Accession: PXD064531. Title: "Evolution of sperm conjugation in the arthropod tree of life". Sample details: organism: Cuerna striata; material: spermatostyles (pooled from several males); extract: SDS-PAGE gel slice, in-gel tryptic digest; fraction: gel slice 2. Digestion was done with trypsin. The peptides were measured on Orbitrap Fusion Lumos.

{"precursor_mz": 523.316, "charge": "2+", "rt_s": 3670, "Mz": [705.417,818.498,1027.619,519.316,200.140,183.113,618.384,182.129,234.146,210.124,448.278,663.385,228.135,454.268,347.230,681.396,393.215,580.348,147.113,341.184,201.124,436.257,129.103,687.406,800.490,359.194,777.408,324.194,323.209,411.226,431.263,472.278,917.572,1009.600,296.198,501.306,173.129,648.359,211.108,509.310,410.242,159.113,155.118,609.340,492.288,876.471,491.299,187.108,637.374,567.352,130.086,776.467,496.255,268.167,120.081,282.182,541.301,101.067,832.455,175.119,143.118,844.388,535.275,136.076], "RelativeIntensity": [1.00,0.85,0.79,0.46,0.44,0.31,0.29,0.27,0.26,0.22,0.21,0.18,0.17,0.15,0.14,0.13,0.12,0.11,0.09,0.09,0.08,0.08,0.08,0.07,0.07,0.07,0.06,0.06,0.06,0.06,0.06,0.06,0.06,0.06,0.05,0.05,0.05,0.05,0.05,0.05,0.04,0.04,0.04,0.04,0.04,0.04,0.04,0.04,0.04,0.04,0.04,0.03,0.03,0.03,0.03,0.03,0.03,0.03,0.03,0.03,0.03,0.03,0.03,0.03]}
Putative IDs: {"QVISVATLSK": 0.99}
PTMs: none; Chemical formula: C46H84N12O15; Explained intensity: 68%; Bonds covered: 9 of 9; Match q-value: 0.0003; Peptide ends: one end was not made by the enzyme; Order taken from the database: none
Peak identities:
y1-H2O	129.10
y1-NH3	130.09
y1	147.11
internal SV-CO	159.11
internal IS-CO	173.13
internal IS-H2O	183.11
internal SV	187.11
a2	200.14
internal IS	201.12
b2-H2O	210.12
b2-NH3	211.11
b2	228.14
y2	234.15
b3-H2O	323.21
b3-NH3	324.19
y3	347.23
internal SVAT	359.19
b4-H2O	410.24
b4-NH3	411.23
y4	448.28
y5-H2O	501.31
b5-H2O	509.31
y5	519.32
b6-H2O	580.35
y6	618.38
b7-H2O	681.40
y7-H2O	687.41
y7	705.42
y8-H2O	800.49
y8	818.50
y9	917.57